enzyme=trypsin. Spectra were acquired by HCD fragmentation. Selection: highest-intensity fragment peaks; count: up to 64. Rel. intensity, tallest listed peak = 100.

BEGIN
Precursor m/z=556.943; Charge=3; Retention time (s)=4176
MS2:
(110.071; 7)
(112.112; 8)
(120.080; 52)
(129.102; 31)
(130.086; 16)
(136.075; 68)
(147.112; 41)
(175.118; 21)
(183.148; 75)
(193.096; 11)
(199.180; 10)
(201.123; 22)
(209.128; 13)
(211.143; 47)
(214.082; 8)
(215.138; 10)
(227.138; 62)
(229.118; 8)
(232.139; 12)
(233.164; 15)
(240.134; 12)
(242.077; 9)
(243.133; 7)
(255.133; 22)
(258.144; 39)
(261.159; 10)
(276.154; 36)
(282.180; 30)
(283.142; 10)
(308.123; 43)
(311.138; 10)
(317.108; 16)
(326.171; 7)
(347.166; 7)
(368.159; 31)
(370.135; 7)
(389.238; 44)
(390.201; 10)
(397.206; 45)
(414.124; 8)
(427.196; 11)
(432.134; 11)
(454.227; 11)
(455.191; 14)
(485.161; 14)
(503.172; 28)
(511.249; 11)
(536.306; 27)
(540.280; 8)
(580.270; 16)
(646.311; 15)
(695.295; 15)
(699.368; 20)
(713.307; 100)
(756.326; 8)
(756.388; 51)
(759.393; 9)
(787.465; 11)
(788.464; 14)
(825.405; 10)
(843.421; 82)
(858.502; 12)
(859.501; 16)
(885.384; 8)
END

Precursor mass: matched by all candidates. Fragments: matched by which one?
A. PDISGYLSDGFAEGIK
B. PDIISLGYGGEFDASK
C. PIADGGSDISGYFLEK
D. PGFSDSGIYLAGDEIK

C - PIADGGSDISGYFLEK.

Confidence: firm
Peak annotations:
- 713.31: b8
- 843.42: y7
- 183.15: a2
- 136.08: immonium Y
- 120.08: immonium F
- 756.39: y6
- 211.14: b2
- 397.21: b4
- 389.24: y3
- 308.12: int SGY
- 147.11: y1
- 258.14: y2-H2O
- 276.15: y2
- 368.16: int GYF
- 129.10: y1-H2O
- 282.18: b3
- 536.31: y4
- 201.12: int IS
- 699.37: y5
- 317.11: int DGGS
- 130.09: y1-NH3
- 580.27: b7-H2O
- 233.16: int FL-CO
- 695.30: b8-H2O
- 455.19: int SGYF
- 454.23: b5
- 511.25: b6
- 215.14: int LE-CO
- 283.14: int YF-CO
- 261.16: int FL
- 390.20: int FLE
- 825.41: y7-H2O
- 311.14: int YF
- 229.12: int DI
- 243.13: int LE